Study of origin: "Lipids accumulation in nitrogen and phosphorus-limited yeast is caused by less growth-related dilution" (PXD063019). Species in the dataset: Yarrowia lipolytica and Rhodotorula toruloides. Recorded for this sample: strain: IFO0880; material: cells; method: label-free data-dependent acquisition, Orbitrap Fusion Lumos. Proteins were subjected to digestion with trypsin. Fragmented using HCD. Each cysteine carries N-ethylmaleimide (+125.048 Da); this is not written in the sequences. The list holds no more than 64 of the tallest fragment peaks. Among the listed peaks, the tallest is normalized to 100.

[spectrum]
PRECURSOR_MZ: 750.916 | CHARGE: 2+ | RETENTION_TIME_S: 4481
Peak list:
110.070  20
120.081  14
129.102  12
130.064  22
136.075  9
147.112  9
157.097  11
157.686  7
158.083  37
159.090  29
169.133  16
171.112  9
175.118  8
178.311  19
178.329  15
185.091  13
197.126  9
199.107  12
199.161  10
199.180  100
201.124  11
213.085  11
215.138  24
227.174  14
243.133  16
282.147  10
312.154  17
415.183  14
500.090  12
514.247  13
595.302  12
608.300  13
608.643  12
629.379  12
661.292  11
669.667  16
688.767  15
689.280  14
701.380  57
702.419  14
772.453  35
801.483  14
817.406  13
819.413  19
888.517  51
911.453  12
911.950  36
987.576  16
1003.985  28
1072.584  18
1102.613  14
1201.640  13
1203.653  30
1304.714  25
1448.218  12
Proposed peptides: {"VPTTDVSVVDLTVR": "99%"}
Modified residues: none | Molecular formula: C65H113N17O23 | Intensity explained: 28% | Bond coverage: 9 of 13 | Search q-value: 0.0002 | Residues the ladder does not order: V9-V13
Fragment ions:
y13^2+	701.380
y8	888.517
y11	1203.653
y12	1304.714
y9	987.576
a2	169.133
y7	801.483
y10	1102.613
int(PTTD)	415.183
y6	702.419
b5	514.247
b6-H2O	595.302
b2	197.126
y1	175.118